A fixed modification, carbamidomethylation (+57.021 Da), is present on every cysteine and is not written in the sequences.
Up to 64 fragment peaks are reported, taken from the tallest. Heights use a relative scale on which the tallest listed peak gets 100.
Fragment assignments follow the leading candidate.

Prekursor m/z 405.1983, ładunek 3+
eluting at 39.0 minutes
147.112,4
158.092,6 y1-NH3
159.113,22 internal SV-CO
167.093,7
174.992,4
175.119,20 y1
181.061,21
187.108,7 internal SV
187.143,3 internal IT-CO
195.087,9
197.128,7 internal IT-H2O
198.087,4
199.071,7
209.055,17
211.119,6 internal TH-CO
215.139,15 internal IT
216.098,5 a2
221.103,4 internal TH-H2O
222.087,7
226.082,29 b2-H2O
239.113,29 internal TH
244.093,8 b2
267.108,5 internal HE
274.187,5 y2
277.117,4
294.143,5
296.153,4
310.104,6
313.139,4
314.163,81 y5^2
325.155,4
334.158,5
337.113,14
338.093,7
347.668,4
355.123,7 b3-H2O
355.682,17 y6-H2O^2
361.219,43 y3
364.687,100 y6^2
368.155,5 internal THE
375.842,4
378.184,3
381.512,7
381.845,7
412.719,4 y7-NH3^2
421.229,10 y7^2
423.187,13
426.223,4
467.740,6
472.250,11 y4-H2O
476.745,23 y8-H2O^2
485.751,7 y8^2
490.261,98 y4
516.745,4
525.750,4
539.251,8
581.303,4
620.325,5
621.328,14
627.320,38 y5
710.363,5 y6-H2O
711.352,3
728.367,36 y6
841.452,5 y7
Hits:
* ENEITHESVR: 0.99
Precursor error: -0.3 ppm
Matched intensity: 75%
Bond coverage: 8 of 9
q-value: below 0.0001
Residues the ladder does not order: E1-N2

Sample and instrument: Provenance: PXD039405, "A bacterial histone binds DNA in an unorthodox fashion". Recorded for this sample: organism: Bdellovibrio bacteriovorus; material: cells; extract: whole cell extract; method: Q Exactive, HCD, 120 min gradient. Cleaved with trypsin. The fragmentation method was HCD.